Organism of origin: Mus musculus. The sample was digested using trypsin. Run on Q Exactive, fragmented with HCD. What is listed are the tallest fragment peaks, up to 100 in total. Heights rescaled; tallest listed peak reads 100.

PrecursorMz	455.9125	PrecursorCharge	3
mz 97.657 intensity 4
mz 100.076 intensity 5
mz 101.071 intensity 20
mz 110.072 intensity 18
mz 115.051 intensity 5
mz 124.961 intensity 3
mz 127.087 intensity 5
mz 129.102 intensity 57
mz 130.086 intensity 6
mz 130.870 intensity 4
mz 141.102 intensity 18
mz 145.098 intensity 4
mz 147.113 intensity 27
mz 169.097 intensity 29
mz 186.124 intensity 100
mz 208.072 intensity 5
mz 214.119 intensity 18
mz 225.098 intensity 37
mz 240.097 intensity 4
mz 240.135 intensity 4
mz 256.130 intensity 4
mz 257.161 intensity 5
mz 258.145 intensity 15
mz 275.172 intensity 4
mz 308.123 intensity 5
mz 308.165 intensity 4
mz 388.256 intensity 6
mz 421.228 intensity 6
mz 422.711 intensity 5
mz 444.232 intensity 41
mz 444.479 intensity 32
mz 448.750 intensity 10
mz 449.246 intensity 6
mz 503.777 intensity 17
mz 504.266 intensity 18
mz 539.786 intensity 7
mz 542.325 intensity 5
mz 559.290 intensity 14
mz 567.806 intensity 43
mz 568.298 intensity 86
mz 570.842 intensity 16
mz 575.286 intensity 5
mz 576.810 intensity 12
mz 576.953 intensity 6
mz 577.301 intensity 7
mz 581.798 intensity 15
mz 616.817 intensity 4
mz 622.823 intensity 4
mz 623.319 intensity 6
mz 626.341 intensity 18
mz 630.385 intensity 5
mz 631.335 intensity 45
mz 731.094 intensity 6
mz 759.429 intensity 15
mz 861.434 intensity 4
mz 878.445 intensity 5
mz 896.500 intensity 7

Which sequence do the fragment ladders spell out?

Neutral precursor mass: 1364.716 Da, from m/z 455.9125 at charge 3+.

Stepping through the y ions from the C-terminus, beginning from water plus a proton (19.018):
y1 147.113: +128.095 = K
y2 275.172: +128.059 = Q
y3 388.256: +113.084 = L/I
y ion 630.385: +242.129 = a gap, perhaps E + L/I, or K + N
y ion 759.429: +129.044 = E
y ion 896.500: +137.071 = H
Beyond the last y ion, up to the whole peptide (MH+): 469.22 = a stretch that the mass alone does not identify

So far the sequence reads <gap 469.22>HE<gap 242.129>LQK, with masses in place of the unread parts. L is written for L/I.

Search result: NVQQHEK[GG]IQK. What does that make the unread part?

469.22 = NVQQ (calculated 469.228)
242.129 = K[GG] (calculated 242.138)
The peptide's calculated mass is 1364.716 Da.

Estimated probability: 0.99
Marked peaks: 101.071 is immonium Q, 110.072 is immonium H, 129.102 is y1-H2O, 130.086 is y1-NH3, 147.113 is y1, 186.124 is a2, 214.119 is b2, 257.161 is y2-H2O, 258.145 is y2-NH3, 275.172 is y2, 388.256 is y3, 448.750 is y6^2, 503.777 is y7-H2O^2, 504.266 is y7-NH3^2, 567.806 is y8-H2O^2, 568.298 is y8-NH3^2, 576.810 is y8^2, 626.341 is y9^2, 630.385 is y4, 759.429 is y5, 896.500 is y6